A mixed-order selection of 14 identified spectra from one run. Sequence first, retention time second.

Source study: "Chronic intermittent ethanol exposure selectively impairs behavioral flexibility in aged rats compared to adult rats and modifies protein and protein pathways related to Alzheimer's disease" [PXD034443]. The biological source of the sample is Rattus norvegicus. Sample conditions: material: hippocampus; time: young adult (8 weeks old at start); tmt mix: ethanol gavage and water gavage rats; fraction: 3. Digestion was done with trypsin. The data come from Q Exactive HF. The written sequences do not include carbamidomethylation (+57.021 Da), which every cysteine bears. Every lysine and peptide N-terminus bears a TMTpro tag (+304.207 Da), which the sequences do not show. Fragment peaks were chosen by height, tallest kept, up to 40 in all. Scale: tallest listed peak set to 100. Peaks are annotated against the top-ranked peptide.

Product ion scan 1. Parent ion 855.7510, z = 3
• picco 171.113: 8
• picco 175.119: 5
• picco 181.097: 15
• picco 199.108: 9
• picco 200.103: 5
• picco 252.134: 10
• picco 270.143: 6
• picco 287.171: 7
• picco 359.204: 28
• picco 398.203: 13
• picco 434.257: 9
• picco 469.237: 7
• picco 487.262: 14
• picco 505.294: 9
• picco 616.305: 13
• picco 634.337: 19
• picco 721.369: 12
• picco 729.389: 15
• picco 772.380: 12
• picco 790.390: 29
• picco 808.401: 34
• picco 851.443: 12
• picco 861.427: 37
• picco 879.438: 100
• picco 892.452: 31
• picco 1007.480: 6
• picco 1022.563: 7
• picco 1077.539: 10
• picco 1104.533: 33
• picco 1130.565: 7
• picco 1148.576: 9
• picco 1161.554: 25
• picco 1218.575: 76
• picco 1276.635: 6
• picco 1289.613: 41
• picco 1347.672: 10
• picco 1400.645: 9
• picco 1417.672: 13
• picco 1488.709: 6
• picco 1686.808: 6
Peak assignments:
  175.119 y1 +R
  359.204 y3 +PS
  487.262 y4 +Q
  616.305 y5 +E
  729.389 y6 +L
  892.452 y7 +Y
  1007.480 y8 +D
  1104.533 y9 +P
  1161.554 y10 +G
  1218.575 y11 +G
  1289.613 y12 +A
  1417.672 y13 +Q
  1488.709 y14 +A
  1686.808 y16 +PT
  434.257 b1 +E
  505.294 b2 +A
  634.337 b3 +E
  721.369 b4 +S
  808.401 b5 +S
  879.438 b6 +A
  1077.539 b8 +PT
  1148.576 b9 +A
  1276.635 b10 +Q
  1347.672 b11 +A
  1400.645 y13-NH3
  790.390 b5-H2O
  861.427 b6-H2O
  1130.565 b9-H2O
  851.443 a6
  171.113 internal-PT-CO
  181.097 internal-PT-H2O
  199.108 internal-PT
  200.103 internal-AQ
  252.134 internal-APT-H2O
  270.143 internal-APT
  398.203 internal-PTAQ
Rank 1: EAESSAPTAQAGGPDYLEQPSR
ID confidence: 0.99
tR = 57.9 min

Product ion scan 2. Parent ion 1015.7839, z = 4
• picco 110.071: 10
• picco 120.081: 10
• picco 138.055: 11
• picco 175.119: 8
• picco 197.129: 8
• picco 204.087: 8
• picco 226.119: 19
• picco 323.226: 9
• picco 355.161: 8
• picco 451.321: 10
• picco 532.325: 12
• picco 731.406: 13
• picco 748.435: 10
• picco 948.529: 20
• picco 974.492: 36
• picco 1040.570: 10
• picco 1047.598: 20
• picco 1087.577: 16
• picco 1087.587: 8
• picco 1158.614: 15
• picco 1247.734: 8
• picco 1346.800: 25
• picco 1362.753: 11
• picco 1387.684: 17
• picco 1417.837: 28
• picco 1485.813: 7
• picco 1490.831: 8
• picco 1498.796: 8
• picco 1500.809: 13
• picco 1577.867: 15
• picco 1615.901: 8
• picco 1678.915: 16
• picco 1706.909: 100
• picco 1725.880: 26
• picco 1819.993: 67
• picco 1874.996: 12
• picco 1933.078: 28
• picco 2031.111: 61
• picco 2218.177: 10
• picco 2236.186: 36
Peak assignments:
  175.119 y1 +R
  731.406 y6
  974.492 y9 +GAD
  1087.577 y10 +L
  1158.614 y11 +A
  1387.684 y13 +ND
  1725.880 y16 +PQI
  532.325 b3++ +YKY
  1247.734 b5 +PS
  1346.800 b6 +V
  1417.837 b7 +A
  1577.867 b8 +C
  1706.909 b9 +E
  1819.993 b10 +I
  1933.078 b11 +L
  2236.186 b14 +TSD
  2218.177 b14-H2O
  1678.915 a9
  197.129 internal-VP
  226.119 internal-PQ
Rank 1: YKYPSVACEILTSDVPQINDALGADESLLNR
ID confidence: 0.99
tR = 103.6 min

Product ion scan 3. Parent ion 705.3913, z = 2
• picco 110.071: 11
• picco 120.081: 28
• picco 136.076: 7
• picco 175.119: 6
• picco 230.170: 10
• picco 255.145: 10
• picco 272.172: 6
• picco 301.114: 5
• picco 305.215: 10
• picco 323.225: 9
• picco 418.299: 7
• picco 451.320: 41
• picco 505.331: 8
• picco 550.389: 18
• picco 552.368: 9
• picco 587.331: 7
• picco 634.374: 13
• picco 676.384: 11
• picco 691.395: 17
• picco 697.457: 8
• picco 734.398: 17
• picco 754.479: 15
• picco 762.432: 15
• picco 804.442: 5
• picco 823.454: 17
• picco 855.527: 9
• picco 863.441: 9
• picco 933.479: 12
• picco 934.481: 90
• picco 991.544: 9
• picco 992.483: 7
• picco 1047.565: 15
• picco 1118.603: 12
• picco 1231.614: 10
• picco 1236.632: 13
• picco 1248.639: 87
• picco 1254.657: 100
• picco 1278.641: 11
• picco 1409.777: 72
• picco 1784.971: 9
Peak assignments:
  175.119 y1 +R
  272.172 y2 +P
  587.331 y5 +PAF
  734.398 y6 +F
  863.441 y7 +E
  992.483 y8 +E
  418.299 b1 +L
  676.384 b3 +EE
  823.454 b4 +F
  991.544 b6 +PA
  255.145 y2-NH3
  1409.777 prec
  120.081 F immonium
  305.215 intact tag
Rank 1: LEEFPAFPR
ID confidence: 0.99
tR = 88.8 min

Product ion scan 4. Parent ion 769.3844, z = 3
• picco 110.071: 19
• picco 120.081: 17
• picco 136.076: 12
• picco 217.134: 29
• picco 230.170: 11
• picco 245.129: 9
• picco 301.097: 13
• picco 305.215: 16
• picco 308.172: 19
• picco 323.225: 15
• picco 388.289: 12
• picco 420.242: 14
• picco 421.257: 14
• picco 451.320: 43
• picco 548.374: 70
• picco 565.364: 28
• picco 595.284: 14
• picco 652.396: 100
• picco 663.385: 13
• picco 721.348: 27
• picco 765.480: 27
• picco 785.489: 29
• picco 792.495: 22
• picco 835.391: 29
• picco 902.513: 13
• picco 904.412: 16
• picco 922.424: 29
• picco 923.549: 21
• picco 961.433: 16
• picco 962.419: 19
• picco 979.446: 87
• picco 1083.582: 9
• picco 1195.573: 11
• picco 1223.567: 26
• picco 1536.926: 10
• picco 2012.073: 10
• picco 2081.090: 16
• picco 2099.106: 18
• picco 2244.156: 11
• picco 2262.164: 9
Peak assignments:
  451.320 y1 +K
  565.364 y2 +N
  652.396 y3 +S
  765.480 y4 +I
  923.549 y6 +GT
  1083.582 y7 +C
  420.242 b1 +D
  721.348 b3 +WD
  835.391 b4 +N
  922.424 b5 +S
  979.446 b6 +G
  1223.567 b8 +PF
  904.412 b5-H2O
  961.433 b6-H2O
  962.419 b6-NH3
  1195.573 a8
  217.134 internal-PF-CO
  245.129 internal-PF
  120.081 F immonium
  305.215 intact tag
Rank 1: DWDNSGPFCGTISNK
ID confidence: 0.99
tR = 81.3 min

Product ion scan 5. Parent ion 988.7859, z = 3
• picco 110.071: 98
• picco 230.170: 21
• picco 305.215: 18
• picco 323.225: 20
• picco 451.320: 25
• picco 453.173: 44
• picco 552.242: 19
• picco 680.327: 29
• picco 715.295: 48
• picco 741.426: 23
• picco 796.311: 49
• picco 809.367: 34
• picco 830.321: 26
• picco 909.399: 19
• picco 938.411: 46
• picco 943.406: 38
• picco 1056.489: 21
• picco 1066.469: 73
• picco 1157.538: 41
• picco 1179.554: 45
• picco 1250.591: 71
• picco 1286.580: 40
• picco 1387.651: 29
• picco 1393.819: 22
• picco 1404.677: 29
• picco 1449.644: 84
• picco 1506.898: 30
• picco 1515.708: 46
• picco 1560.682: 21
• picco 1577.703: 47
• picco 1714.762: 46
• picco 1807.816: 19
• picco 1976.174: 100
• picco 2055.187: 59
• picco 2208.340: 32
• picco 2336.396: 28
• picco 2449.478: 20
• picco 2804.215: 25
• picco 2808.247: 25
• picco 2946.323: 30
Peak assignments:
  715.295 y6
  830.321 y7 +D
  943.406 y8 +I
  1056.489 y9 +I
  1157.538 y10 +T
  1286.580 y11 +E
  1449.644 y12 +Y
  1577.703 y13 +Q
  1714.762 y14 +H
  680.327 b3 +MED
  809.367 b4 +E
  938.411 b5 +E
  1066.469 b6 +Q
  1179.554 b7 +L
  1250.591 b8 +A
  1387.651 b9 +H
  1515.708 b10 +Q
  1807.816 b12 +YE
  1560.682 y13-NH3
  110.071 H immonium
  305.215 intact tag
Rank 1: MEDEEQLAHQYETIIDECGHGR
ID confidence: 0.99
tR = 81.1 min

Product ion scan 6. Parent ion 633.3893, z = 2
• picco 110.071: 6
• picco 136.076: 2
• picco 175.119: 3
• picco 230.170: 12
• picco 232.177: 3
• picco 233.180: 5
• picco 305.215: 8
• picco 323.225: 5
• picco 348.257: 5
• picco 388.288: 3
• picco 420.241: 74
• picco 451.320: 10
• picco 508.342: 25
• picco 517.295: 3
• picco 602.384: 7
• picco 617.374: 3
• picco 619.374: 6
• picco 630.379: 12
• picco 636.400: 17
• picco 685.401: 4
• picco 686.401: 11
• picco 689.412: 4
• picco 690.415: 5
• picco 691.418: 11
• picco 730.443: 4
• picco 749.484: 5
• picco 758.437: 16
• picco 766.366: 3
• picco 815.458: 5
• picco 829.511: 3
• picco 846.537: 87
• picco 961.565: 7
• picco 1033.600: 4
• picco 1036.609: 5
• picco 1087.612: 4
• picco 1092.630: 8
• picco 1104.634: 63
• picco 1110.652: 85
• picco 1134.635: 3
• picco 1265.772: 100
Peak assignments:
  451.320 y1 +K
  508.342 y2 +G
  749.484 y5 +GAI
  846.537 y6 +P
  420.241 b1 +D
  517.295 b2 +P
  758.437 b5 +GAI
  815.458 b6 +G
  829.511 y6-NH3
  730.443 a5
  1265.772 prec
  305.215 intact tag
Rank 1: DPGAIGK
ID confidence: 0.95
tR = 54.3 min

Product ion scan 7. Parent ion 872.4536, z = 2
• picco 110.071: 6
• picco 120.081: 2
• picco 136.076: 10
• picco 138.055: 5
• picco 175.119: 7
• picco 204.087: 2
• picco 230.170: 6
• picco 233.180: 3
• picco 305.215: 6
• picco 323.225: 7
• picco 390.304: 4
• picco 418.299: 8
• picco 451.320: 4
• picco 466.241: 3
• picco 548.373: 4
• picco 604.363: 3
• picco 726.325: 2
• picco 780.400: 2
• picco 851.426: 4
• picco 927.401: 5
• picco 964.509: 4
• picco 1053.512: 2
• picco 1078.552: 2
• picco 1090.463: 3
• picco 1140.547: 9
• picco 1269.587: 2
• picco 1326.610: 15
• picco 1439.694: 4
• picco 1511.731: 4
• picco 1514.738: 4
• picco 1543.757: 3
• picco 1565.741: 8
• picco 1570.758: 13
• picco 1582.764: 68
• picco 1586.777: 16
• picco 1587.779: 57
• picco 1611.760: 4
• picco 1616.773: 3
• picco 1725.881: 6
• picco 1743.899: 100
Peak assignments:
  175.119 y1 +R
  466.241 y4 +GSF
  780.400 y7 +NTV
  1053.512 y9 +CI
  1140.547 y10 +S
  1269.587 y11 +E
  1326.610 y12 +G
  418.299 b1 +L
  604.363 b3 +GE
  851.426 b5 +SC
  964.509 b6 +I
  1078.552 b7 +N
  390.304 a1
  1743.899 prec
  120.081 F immonium
  305.215 intact tag
Rank 1: LGESCINTVGSFR
ID confidence: 0.99
tR = 74.0 min

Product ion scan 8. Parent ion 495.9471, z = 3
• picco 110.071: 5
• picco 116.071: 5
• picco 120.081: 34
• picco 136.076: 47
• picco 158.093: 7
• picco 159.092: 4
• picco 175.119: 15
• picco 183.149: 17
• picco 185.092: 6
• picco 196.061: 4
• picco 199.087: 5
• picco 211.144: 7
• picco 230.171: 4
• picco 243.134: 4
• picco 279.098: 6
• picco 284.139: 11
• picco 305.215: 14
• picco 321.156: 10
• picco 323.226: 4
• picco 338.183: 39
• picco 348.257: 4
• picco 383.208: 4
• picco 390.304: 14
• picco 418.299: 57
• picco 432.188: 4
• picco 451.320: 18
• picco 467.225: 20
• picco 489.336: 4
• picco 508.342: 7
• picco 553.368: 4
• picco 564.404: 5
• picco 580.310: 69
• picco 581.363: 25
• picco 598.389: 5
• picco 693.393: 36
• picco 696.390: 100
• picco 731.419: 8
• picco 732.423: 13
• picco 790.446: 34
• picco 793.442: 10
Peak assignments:
  175.119 y1 +R
  338.183 y2 +Y
  467.225 y3 +E
  580.310 y4 +L
  693.393 y5 +L
  790.446 y6 +P
  418.299 b1 +L
  581.363 b2 +Y
  696.390 b3 +D
  793.442 b4 +P
  158.093 y1-NH3
  321.156 y2-NH3
  390.304 a1
  553.368 a2
  183.149 internal-PL-CO
  211.144 internal-PL
  243.134 internal-LE
  279.098 internal-YD
  136.076 Y immonium
  305.215 intact tag
Rank 1: LYDPLLEYR
ID confidence: 0.99
tR = 92.7 min

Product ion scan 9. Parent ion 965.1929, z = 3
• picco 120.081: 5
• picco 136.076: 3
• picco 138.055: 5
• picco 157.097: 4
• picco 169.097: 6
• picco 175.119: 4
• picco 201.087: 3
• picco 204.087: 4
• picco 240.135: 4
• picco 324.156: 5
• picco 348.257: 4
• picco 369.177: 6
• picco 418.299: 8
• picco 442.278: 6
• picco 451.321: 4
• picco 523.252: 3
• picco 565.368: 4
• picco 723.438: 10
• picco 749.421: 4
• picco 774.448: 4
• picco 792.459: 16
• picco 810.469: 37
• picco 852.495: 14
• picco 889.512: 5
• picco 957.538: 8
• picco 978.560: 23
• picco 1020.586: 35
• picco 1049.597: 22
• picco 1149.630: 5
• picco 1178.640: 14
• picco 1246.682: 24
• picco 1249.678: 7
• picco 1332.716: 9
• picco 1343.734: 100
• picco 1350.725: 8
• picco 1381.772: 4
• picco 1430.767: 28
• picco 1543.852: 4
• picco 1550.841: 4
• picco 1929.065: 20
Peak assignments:
  175.119 y1 +R
  442.278 y4 +APV
  852.495 y8
  1020.586 y10 +PA
  1149.630 y11 +E
  1246.682 y12 +P
  1343.734 y13 +P
  1430.767 y14 +S
  1543.852 y15 +I
  418.299 b1 +L
  565.368 b2 +F
  723.438 b4 +GT
  810.469 b5 +S
  978.560 b7 +PA
  1049.597 b8 +A
  1178.640 b9 +E
  1249.678 b10 +A
  1350.725 b11 +T
  1550.841 b13 +IS
  792.459 b5-H2O
  889.512 b6-H2O
  1332.716 b11-H2O
  169.097 internal-PA
  201.087 internal-AE
  240.135 internal-PAA
  324.156 internal-PPE
  369.177 internal-PAAE
  120.081 F immonium
Rank 1: LFGTSPAAEATISPPEPAPALEAPVR
ID confidence: 0.99
tR = 99.6 min

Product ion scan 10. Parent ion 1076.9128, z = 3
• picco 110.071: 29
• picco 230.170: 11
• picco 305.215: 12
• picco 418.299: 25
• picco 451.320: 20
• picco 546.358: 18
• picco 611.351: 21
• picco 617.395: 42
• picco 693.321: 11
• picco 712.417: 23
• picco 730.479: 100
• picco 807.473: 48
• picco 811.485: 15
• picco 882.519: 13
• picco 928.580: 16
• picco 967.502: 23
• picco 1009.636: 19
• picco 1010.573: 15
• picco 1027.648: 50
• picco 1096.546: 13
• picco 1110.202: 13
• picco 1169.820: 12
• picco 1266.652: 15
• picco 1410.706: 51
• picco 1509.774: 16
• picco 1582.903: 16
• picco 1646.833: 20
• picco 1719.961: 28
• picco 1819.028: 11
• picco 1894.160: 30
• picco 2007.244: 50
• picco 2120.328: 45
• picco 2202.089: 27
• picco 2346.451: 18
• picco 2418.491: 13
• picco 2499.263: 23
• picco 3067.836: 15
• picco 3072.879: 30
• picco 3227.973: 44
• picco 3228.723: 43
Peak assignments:
  451.320 y1 +K
  611.351 y2 +C
  807.473 y4 +PV
  967.502 y5 +C
  1096.546 y6 +E
  1266.652 y8 +GL
  1410.706 y10 +GS
  1509.774 y11 +V
  1646.833 y12 +H
  2202.089 y17
  2499.263 y20 +PTV
  418.299 b1 +I
  546.358 b2 +Q
  617.395 b3 +A
  730.479 b4 +L
  928.580 b6 +PT
  1027.648 b7 +V
  1582.903 b12
  1719.961 b13 +H
  1819.028 b14 +V
  1009.636 b7-H2O
  3228.723 prec
  693.321 internal-PVTEEH
  110.071 H immonium
  305.215 intact tag
Rank 1: IQALPTVPVTEEHVGSGLECPVCK
ID confidence: 0.99
tR = 87.2 min

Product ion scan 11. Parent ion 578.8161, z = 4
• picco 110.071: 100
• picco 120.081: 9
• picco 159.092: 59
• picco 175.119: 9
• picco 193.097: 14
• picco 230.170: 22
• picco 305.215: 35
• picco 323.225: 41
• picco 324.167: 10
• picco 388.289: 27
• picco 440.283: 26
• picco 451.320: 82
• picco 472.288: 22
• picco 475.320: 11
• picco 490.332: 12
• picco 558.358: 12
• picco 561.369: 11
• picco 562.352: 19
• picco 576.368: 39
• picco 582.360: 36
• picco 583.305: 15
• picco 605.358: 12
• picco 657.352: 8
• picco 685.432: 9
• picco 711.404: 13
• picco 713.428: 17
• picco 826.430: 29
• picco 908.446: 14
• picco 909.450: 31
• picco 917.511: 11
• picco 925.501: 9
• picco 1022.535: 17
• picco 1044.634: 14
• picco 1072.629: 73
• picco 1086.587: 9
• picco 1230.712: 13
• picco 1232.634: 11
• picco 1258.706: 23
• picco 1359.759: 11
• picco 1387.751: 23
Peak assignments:
  451.320 y1 +K
  582.360 y2 +M
  711.404 y3 +E
  826.430 y4 +D
  925.501 y5 +V
  583.305 b2 +YD
  1072.629 b4 +GK
  1258.706 b5 +W
  1387.751 b6 +E
  440.283 a1
  1044.634 a4
  1230.712 a5
  1359.759 a6
  490.332 internal-GK
  605.358 internal-DGK
  159.092 W immonium
  305.215 intact tag
Rank 1: YDGKWEVDEMK
ID confidence: 0.99
Likely interfering peptide: GITHIGYTDLPSR (3+, m/z 578.65): y1 175.119, y4 472.288, b2 475.320, b3 576.368, b4 713.428, y8 908.446
tR = 60.0 min

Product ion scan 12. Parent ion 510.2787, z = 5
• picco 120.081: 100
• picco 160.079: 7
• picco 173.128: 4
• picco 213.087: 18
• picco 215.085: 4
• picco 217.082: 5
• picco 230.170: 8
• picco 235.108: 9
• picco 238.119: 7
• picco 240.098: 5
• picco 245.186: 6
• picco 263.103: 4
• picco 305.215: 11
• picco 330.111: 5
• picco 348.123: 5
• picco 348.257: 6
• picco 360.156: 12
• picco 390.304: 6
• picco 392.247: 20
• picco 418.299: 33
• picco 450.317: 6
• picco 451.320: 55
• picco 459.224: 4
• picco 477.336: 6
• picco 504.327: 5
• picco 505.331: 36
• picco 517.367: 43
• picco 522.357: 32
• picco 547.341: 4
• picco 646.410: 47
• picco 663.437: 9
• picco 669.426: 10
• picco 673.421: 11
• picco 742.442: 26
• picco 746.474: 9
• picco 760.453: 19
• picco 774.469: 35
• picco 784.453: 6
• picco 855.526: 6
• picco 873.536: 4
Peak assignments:
  451.320 y1 +K
  522.357 y2 +A
  669.426 y3 +F
  784.453 y4 +D
  392.247 b1 +S
  505.331 b2 +L
  673.421 b4 +PA
  760.453 b5 +S
  873.536 b6 +L
  742.442 b5-H2O
  855.526 b6-H2O
  477.336 a2
  213.087 internal-PD
  217.082 internal-TD
  235.108 internal-DF-CO
  263.103 internal-DF
  330.111 internal-MTD-H2O
  348.123 internal-MTD
  360.156 internal-PDF
  459.224 internal-PDFV
  120.081 F immonium
  305.215 intact tag
Rank 1: SLPASLAEPDFVMTDFAK
ID confidence: 0.99
tR = 104.4 min

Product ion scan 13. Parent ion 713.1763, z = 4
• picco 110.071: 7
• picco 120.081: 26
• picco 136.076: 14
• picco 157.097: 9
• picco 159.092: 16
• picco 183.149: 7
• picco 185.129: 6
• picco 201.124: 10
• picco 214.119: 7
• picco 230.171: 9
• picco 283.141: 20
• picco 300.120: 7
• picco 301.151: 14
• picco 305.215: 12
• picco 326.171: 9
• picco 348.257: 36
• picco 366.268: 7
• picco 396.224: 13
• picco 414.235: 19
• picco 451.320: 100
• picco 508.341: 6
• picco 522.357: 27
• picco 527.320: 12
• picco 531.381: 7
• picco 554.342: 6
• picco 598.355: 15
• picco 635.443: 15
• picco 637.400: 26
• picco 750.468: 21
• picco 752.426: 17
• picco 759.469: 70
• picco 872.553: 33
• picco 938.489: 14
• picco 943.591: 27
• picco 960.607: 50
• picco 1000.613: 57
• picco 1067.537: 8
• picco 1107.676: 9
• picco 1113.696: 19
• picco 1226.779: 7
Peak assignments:
  451.320 y1 +K
  522.357 y2 +A
  635.443 y3 +L
  750.468 y4 +D
  960.607 y6 +PI
  1107.676 y7 +F
  554.342 y7++
  531.381 b2 +LI
  759.469 b5 +NGG
  872.553 b6 +I
  943.591 b7 +A
  1000.613 b8 +G
  1113.696 b9 +L
  1226.779 b10 +I
  157.097 internal-GV
  185.129 internal-IA
  201.124 internal-VT
  326.171 internal-PID
  120.081 F immonium
  305.215 intact tag
Rank 1: LINGGIAGLIGVTCVFPIDLAK
ID confidence: 0.99
tR = 110.7 min

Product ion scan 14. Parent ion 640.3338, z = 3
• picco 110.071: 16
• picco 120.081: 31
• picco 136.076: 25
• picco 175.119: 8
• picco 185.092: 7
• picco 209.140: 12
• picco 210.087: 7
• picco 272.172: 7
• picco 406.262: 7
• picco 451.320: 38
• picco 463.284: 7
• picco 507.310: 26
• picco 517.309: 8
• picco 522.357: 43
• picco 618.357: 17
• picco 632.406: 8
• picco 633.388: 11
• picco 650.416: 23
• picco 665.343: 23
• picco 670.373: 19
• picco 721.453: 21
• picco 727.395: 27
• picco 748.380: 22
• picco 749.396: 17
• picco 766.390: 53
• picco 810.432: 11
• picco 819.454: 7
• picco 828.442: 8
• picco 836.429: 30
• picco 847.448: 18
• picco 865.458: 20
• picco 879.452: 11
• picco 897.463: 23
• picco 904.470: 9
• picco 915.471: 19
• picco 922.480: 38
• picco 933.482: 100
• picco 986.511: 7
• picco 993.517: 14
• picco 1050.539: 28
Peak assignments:
  175.119 y1 +R
  517.309 y5
  618.357 y6 +T
  749.396 y7 +M
  836.429 y8 +S
  933.482 y9 +P
  406.262 b1 +T
  507.310 b2 +T
  670.373 b3 +Y
  727.395 b4 +G
  828.442 b5 +T
  915.471 b6 +S
  986.511 b7 +A
  810.432 b5-H2O
  897.463 b6-H2O
  185.092 internal-PS
  136.076 Y immonium
Rank 1: TTYGTSAPSMTSAALR
ID confidence: 0.99
tR = 62.6 min